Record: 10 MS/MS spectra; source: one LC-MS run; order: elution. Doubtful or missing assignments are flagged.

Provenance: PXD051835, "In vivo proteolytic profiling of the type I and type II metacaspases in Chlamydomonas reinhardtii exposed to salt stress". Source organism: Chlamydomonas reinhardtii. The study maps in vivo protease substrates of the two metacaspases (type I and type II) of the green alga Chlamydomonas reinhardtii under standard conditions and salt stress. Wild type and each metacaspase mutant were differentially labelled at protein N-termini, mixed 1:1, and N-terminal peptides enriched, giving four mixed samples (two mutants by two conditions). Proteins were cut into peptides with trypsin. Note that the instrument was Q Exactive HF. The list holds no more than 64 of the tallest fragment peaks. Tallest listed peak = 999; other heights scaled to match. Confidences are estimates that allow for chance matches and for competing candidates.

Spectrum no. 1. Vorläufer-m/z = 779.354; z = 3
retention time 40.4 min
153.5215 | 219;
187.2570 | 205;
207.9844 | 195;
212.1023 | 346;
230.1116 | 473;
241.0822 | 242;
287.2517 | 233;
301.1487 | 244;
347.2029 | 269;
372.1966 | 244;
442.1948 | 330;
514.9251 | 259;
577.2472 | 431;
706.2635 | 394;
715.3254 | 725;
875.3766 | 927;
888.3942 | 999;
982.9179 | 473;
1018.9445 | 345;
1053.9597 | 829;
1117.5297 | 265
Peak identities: 347.20 y3 +TAR, 888.39 y8, 875.38 y15++, 982.92 y17++ +SQ, 1053.96 y19++ +AA, 230.11 b3 +ASA, 301.15 b4 +A, 212.10 b3-H2O
Assignment: ASAAASQPQQQEQTPAEEDTAR + a sodium ion in place of a proton (+21.982 Da) (site open)
Probability: 40%
Could also be: none close
Neutral mass: 2335.040 Da

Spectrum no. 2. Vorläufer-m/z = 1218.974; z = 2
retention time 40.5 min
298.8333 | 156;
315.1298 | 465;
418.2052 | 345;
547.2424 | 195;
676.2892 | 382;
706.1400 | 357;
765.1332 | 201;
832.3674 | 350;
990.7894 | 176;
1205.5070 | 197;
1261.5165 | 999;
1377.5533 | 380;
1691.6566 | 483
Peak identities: 418.21 y4, 547.24 y5 +E, 676.29 y6 +E, 832.37 y8 +GV, 1261.52 y13, 1691.66 y17, 315.13 b3 +ADQ
Assignment: ADQADQDADEDGGGEEGVEEGGER at M+2
Probability: 90%
Could also be: none close
Intensity explained: 69%; Protein's organism: Chlamydomonas reinhardtii; Neutral mass: 2435.933 Da (M+2 peak)

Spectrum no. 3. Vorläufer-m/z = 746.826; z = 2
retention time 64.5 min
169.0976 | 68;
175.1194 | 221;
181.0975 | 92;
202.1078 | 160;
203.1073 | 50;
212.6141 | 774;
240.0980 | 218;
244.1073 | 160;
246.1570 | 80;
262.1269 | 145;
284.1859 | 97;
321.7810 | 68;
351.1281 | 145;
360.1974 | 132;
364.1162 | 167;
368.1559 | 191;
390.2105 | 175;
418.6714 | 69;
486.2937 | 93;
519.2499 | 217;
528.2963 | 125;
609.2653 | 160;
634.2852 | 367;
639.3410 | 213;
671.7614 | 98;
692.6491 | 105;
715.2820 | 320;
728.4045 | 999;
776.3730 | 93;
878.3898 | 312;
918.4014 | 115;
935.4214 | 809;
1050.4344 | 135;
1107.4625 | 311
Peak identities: 175.12 y1 +R, 246.16 y2 +A, 390.21 y4 +GS, 519.25 y5 +E, 634.29 y6 +D, 878.39 y8 +PF, 935.42 y9 +G, 1050.43 y10 +D, 1107.46 y11 +G, 918.40 y9-NH3, 609.27 y12-H2O++, 240.10 b2-NH3, 368.16 b3-NH3
Assignment: QQQGDGPFDEGSAR at M+1
Probability: 95%
Could also be: none close
Intensity explained: 44%; Protein's organism: Chlamydomonas reinhardtii; Neutral mass: 1491.637 Da (M+1 peak)

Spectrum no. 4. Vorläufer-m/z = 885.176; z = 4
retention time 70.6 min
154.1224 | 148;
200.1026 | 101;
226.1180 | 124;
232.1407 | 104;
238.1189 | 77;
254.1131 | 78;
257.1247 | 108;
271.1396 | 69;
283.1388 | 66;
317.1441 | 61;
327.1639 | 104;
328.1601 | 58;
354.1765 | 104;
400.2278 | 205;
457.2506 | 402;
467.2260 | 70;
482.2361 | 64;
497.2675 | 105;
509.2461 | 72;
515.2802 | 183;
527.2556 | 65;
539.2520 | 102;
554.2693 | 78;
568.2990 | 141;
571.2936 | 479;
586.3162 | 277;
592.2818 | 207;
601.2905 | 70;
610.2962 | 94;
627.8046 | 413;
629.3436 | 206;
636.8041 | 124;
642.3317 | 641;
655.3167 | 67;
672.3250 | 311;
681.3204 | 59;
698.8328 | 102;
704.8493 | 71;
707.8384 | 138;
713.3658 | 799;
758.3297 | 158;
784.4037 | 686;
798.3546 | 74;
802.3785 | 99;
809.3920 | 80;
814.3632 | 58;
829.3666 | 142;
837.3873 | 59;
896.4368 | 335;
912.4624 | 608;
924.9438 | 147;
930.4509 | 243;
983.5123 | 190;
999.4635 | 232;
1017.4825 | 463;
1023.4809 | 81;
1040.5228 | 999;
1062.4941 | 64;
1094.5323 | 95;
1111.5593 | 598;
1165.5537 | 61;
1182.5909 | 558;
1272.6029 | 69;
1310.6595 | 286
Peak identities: 232.14 y2 +GR, 400.23 y4 +PA, 457.25 y5 +G, 571.29 y6 +N, 642.33 y7 +A, 713.37 y8 +A, 784.40 y9 +A, 912.46 y10 +Q, 983.51 y11 +A, 1040.52 y12 +G, 1111.56 y13 +A, 1182.59 y14 +A, 1310.66 y15 +Q, 896.44 y19++, 924.94 y20++ +G, 1062.49 y23++ +STS, 317.14 b4, 515.28 b5 +K(+70.04), 586.32 b6 +A, 930.45 b9 +SEQ, 1017.48 b10 +S, 509.25 b10++, 601.29 b12++ +PS, 1272.60 b13 +A, 636.80 b13++, 672.33 b14++ +A, 707.84 b15++ +A, 554.27 y6-NH3, 1023.48 y12-NH3, 1094.53 y13-NH3, 1165.55 y14-NH3, 497.27 b5-H2O, 568.30 b6-H2O, 999.46 b10-H2O, 592.28 b12-H2O++, 627.80 b13-H2O++, 698.83 b15-H2O++, 200.10 internal QA, 226.12 internal PQ, 257.12 internal QQ, 271.14 internal QAA, 283.14 internal GPQ, 327.16 internal PSAA, 328.16 internal QQA, 354.18 internal PQQ, 482.24 internal PQQQ, 610.30 internal PQQQQ
Assignment: TSGAK(+70.04)ASEQSPSAAASTSGPQQQQAAGAQAAANGPAGR
Probability: 90%
Could also be: none close
Intensity explained: 88%; Protein's organism: Chlamydomonas reinhardtii; Neutral mass: 3536.675 Da

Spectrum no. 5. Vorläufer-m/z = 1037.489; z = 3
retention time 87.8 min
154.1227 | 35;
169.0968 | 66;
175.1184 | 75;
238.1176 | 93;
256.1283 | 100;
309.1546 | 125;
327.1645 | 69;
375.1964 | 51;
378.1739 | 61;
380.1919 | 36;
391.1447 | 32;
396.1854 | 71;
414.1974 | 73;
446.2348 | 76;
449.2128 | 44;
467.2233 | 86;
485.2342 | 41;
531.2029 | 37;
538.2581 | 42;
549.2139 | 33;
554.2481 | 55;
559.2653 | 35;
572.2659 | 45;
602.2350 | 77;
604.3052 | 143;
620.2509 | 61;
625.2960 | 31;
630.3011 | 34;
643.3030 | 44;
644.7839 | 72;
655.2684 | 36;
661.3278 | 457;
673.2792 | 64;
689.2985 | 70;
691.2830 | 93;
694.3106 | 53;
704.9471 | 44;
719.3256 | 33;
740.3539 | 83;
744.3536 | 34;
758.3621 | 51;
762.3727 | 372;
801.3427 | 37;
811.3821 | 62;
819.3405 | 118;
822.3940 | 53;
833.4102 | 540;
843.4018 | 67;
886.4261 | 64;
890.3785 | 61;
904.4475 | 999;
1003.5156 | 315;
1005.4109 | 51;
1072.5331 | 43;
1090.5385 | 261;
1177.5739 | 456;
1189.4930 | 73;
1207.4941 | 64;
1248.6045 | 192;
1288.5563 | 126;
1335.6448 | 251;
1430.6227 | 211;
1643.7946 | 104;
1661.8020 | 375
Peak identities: 175.12 y1 +R, 375.20 y3 +AE, 446.23 y4 +A, 604.31 y6 +GT, 661.33 y7 +G, 762.37 y8 +T, 833.41 y9 +A, 904.45 y10 +A, 1003.52 y11 +V, 1090.54 y12 +S, 1177.57 y13 +S, 1248.60 y14 +A, 1335.64 y15 +S, 1661.80 y19, 391.14 b4, 549.21 b6 +SA, 620.25 b7 +A, 691.28 b8 +A, 819.34 b9 +Q, 890.38 b10 +A, 1005.41 b11 +D, 1207.49 b13 +TT, 744.35 y8-H2O, 886.43 y10-H2O, 1072.53 y12-H2O, 1643.79 y19-H2O, 822.39 y19-H2O++, 531.20 b6-H2O, 602.24 b7-H2O, 673.28 b8-H2O, 801.34 b9-H2O, 1189.49 b13-H2O, 1288.56 b14-H2O, 1430.62 b16-H2O, 169.10 internal AP, 238.12 internal PAS-H2O, 256.13 internal PAS, 327.16 internal APAS, 414.20 internal PASAS, 485.23 internal PASASA
Assignment: TSDSSAAAQADTTVAAPASASASSVAATGGTAAER at M+1
Probability: 99%
Could also be: none close
Intensity explained: 83%; Protein's organism: Chlamydomonas reinhardtii; Neutral mass: 3109.445 Da (M+1 peak)

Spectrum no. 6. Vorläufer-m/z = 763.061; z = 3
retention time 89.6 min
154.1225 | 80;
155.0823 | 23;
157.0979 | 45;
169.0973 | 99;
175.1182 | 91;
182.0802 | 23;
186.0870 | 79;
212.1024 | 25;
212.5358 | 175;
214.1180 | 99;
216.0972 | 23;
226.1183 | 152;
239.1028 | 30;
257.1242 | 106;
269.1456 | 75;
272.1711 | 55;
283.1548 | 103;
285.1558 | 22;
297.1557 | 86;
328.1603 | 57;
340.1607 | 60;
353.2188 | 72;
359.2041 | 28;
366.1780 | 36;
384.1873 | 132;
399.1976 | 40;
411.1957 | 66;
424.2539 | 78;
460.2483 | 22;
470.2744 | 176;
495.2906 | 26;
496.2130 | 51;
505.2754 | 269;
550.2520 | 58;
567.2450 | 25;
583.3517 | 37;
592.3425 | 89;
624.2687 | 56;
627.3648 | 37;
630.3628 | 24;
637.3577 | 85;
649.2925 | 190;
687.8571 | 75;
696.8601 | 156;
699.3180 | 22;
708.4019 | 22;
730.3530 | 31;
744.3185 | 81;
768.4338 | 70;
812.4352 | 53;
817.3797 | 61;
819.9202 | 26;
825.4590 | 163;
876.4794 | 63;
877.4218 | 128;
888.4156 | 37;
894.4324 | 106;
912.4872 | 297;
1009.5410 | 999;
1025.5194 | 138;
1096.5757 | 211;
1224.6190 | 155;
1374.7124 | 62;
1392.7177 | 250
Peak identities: 175.12 y1 +R, 272.17 y2 +P, 470.27 y4 +PT, 583.35 y5 +L, 768.43 y7 +GQ, 825.46 y8 +G, 912.49 y9 +S, 1009.54 y10 +P, 505.28 y10++, 1096.58 y11 +S, 1224.62 y13 +GA, 1392.72 y15 +PA, 696.86 y15++, 186.09 b2 +AN, 257.12 b3 +A, 328.16 b4 +A, 399.20 b5 +A, 894.43 b11, 1374.71 y15-H2O, 687.86 y15-H2O++, 496.21 b6-NH3, 567.25 b7-NH3, 624.27 b8-NH3, 877.42 b11-NH3, 155.08 internal GP, 157.10 internal GV, 169.10 internal PA, 212.10 internal GPG, 214.12 internal AAA, 216.10 internal GAS, 226.12 internal AGP, 297.16 internal PAGA, 340.16 internal NAGP, 384.19 internal PAGAS
Assignment: ANAAANAGPGVPAGASPSGGQLPTPR at M+1
Probability: 95%
Could also be: none close
Intensity explained: 71%; Protein's organism: Chlamydomonas reinhardtii; Neutral mass: 2286.161 Da (M+1 peak)

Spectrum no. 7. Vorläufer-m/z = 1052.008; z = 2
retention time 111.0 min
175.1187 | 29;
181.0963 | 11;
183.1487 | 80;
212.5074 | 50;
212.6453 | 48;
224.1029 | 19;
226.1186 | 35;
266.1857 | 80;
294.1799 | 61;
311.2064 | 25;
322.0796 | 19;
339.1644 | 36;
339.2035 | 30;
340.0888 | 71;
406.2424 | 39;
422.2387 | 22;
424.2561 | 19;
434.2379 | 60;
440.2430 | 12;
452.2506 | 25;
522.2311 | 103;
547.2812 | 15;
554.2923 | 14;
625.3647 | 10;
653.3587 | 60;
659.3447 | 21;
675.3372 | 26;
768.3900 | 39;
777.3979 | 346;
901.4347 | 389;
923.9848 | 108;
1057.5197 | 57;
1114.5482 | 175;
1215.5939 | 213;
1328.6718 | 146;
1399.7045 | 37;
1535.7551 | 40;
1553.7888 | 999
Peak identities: 175.12 y1 +R, 547.28 y5, 675.34 y6 +Q, 901.43 y8 +PE, 1057.52 y10 +GV, 1114.55 y11 +G, 1215.59 y12 +T, 1328.67 y13 +L, 1399.70 y14 +A, 1553.79 y16 +PG, 777.40 y16++, 340.09 b3 +GTT(+79.97), 768.39 y16-H2O++, 923.98 y19-H3PO4++, 322.08 b3-H2O, 339.16 b4-H3PO4, 452.25 b5-H3PO4, 226.12 internal PGA, 339.20 internal IPGA
Assignment: GTT(+79.97)PIPGALTGGVPEQTAAER
Probability: 95%
Could also be: none close
Intensity explained: 78%; Protein's organism: Chlamydomonas reinhardtii; Neutral mass: 2102.001 Da

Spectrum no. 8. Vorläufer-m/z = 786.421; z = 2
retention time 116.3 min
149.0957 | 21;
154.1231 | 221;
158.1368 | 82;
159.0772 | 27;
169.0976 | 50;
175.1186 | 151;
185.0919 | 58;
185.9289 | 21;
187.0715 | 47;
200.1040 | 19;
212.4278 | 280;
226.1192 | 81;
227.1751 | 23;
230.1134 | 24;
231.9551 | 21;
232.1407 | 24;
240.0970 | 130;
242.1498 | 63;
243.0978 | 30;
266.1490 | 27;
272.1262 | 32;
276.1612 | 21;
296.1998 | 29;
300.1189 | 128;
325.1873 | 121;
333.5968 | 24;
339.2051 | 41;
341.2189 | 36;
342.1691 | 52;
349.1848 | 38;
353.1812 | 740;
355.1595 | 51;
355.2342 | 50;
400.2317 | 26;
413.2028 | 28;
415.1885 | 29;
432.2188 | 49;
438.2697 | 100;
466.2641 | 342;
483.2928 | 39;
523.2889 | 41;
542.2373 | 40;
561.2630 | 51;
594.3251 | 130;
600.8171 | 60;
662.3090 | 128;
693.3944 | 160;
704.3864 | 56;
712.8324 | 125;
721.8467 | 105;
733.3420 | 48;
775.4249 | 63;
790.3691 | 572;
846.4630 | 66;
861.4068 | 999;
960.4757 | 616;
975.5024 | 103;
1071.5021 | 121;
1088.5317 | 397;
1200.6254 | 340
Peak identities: 175.12 y1 +R, 432.22 y3 +QE, 561.26 y4 +E, 662.31 y5 +T, 733.34 y6 +A, 790.37 y7 +G, 861.41 y8 +A, 960.48 y9 +V, 1088.53 y10 +Q, 483.29 b4, 415.19 y3-NH3, 1071.50 y10-NH3, 240.10 b2-NH3, 353.18 b3-NH3, 466.26 b4-NH3, 594.33 b5-NH3, 693.39 b6-NH3, 200.10 internal AGA, 227.18 internal LL, 230.11 internal GAT, 242.15 internal QL, 341.22 internal LQV, 355.23 internal QLL
Assignment: QQLLQVAGATEQER at M+1
Probability: 98%
Could also be: none close
Intensity explained: 65%; Protein's organism: Chlamydomonas reinhardtii; Neutral mass: 1570.827 Da (M+1 peak)

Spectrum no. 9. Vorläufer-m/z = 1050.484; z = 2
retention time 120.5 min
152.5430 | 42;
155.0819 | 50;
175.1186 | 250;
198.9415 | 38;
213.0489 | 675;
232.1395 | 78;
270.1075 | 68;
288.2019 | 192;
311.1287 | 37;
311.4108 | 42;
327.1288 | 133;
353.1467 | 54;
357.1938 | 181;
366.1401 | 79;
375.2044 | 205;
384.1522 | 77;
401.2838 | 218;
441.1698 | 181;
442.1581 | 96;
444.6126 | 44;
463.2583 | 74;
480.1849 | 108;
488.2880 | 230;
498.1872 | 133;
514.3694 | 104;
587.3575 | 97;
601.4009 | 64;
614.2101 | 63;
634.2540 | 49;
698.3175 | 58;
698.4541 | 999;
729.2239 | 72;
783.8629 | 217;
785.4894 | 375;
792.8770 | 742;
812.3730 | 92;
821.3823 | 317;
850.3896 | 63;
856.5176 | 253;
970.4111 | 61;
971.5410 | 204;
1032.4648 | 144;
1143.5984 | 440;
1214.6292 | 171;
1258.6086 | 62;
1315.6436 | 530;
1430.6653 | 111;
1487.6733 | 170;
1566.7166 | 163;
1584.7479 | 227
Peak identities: 175.12 y1 +R, 288.20 y2 +L, 401.28 y3 +L, 514.37 y4 +L, 601.40 y5 +S, 698.45 y6 +P, 785.49 y7 +S, 856.52 y8 +A, 971.54 y9 +D, 1143.60 y11 +GD, 1258.61 y12 +D, 1315.64 y13 +G, 1430.67 y14 +D, 1487.67 y15 +G, 1584.75 y16 +P, 792.88 y16++, 821.38 y17++ +G, 1566.72 y16-H2O, 783.86 y16-H2O++, 812.37 y17-H2O++, 327.13 b4-NH3, 384.15 b5-NH3, 441.17 b6-NH3, 498.19 b7-NH3, 155.08 internal GP, 270.11 internal PGD, 442.16 internal PGDGD
Assignment: QGASGGGPGDGDGDDASPSLLLR at M+1
Probability: 90%
Could also be: Q(+0.98)GASGGGPGDGDGDDASPSLLLR, 10%
The extra dalton could be deamidation or an isotope peak.
Intensity explained: 71%; Protein's organism: Chlamydomonas reinhardtii; Neutral mass: 2098.953 Da (M+1 peak)

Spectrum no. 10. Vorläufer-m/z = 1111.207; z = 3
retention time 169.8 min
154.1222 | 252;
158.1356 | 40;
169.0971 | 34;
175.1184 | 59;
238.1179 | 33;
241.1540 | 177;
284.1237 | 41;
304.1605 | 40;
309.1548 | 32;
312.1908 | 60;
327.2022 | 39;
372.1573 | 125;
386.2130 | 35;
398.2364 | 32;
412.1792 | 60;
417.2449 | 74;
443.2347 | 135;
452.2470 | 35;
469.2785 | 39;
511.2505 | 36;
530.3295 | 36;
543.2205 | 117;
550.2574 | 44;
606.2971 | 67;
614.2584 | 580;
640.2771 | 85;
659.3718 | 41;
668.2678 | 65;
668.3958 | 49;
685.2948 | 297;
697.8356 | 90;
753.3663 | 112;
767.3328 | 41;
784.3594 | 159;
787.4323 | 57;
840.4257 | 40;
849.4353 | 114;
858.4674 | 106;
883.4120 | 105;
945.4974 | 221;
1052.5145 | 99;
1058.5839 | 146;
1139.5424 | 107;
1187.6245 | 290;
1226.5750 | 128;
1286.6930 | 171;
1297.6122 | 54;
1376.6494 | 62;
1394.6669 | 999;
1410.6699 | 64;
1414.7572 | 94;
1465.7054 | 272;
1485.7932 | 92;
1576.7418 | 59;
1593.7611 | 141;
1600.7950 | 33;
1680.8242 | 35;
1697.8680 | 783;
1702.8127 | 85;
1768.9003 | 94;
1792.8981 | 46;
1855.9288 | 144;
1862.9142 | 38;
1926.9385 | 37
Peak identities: 175.12 y1 +R, 304.16 y2 +E, 417.24 y3 +L, 530.33 y4 +I, 659.37 y5 +E, 787.43 y6 +Q, 858.47 y7 +A, 945.50 y8 +S, 1058.58 y9 +L, 1187.62 y10 +E, 1286.69 y11 +V, 1414.76 y12 +Q, 1485.79 y13 +A, 1697.87 y15 +PD, 849.44 y15++, 1768.90 y16 +A, 1855.93 y17 +S, 1680.82 y15-NH3, 840.43 y15-H2O++, 372.16 b3-H2O, 543.22 b5-H2O, 614.26 b6-H2O, 685.29 b7-H2O, 784.36 b8-H2O, 169.10 internal AP, 284.12 internal APD, 412.18 internal PDAQ, 511.25 internal PDAQV
Assignment: Q(+0.98)LM(+15.99)GNAAVVADESTASAPDAQVELSAQEILER at M+1
Probability: 70%
Could also be: QLM(+15.99)GNAAVVADESTASAPDAQVELSAQEILER at M+2, 10%; QLM(+15.99)GN(+0.98)AAVVADESTASAPDAQVELSAQEILER at M+1, 5%
The extra dalton could be deamidation or an isotope peak.
Protein's organism: Chlamydomonas reinhardtii; Neutral mass: 3330.599 Da (M+1 peak)